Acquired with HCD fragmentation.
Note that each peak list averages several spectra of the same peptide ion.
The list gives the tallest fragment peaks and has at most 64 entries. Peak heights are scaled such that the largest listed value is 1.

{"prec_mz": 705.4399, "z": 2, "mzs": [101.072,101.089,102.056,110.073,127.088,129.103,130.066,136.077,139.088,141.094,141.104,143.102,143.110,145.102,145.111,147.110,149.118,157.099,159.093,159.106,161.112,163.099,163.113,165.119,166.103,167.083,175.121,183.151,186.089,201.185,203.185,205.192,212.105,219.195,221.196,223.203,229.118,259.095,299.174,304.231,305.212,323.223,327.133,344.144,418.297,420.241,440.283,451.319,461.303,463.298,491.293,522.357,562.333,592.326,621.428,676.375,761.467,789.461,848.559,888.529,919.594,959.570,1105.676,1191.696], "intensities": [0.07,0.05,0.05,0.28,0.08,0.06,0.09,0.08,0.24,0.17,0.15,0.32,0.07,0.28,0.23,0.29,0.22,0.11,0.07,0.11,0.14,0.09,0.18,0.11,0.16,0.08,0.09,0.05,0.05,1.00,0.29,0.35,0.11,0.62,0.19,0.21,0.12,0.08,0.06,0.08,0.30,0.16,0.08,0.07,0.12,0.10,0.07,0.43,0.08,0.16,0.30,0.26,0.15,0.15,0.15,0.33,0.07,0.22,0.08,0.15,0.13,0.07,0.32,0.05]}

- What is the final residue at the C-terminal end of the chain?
  Lysine, K.

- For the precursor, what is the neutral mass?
  The value is 1408.865 Da, the product of (m/z − 1.00728) and 2.

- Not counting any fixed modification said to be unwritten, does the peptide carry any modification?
  Yes. Modification(s): an iTRAQ 8-plex tag on the N-terminus and an iTRAQ 8-plex tag on K7.

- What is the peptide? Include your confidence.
  [iTRAQ8plex]-WANIVAK[iTRAQ8plex] (confidence 99%)

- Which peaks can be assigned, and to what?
  159.093 is immonium W; 299.174 is internal ANI; 305.212 is whole tag; 451.319 is y1; 463.298 is a1; 491.293 is b1; 522.357 is y2; 562.333 is b2; 621.428 is y3; 676.375 is b3; 761.467 is a4; 789.461 is b4; 848.559 is y5; 888.529 is b5; 919.594 is y6; 959.570 is b6

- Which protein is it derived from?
  Probable transcriptional regulatory protein YeeN (yeeN, P0A8A2), residues 5 to 11.

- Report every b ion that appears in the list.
  b1, b2, b3, b4, b5 and b6.

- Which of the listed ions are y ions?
  y1, y2, y3, y5 and y6.